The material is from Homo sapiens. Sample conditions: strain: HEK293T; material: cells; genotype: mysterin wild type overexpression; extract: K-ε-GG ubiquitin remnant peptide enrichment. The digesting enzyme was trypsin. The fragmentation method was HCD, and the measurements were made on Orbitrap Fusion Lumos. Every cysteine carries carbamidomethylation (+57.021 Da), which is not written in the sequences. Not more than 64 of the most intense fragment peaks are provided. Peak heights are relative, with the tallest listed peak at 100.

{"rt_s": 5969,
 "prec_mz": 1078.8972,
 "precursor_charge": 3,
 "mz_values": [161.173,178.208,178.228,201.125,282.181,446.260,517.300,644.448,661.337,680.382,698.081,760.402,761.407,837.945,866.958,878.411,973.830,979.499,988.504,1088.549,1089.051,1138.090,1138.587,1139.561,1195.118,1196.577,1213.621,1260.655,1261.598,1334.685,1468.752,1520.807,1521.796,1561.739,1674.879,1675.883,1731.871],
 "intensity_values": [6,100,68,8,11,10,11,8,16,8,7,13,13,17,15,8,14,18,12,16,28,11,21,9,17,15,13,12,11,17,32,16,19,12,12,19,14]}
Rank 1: LSVPATFMLVSLDEGPGPPIK(gg)YQYAELGK [90%]
PTMs: a diglycine remnant of ubiquitin on K21 | Monoisotopic mass: 3233.6682 Da | Precursor mass error: +0.5 ppm | Share of listed intensity explained: 39% | Bonds covered: 9 of 28 | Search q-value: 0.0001 | Protein: Ubiquitin carboxyl-terminal hydrolase 9X (USP9X, Q93008) | Location: 2199-2227
Annotated peaks:
  446.260 y(4)
  517.300 y(5)
  1213.621 y(9)
  1520.807 y(12)
  1674.879 y(14)
  837.945 y(14)^2
  988.504 y(17)^2
  1088.549 y(19)^2
  1138.090 y(20)^2
  201.125 b(2)
  1196.577 y(9)-NH3
  979.499 y(17)-H2O^2
  282.181 b(3)-H2O
  661.337 int. PATFML
  1089.051 y(19)^2 13C
  1138.587 y(20)^2 13C
  1675.883 y(14) 13C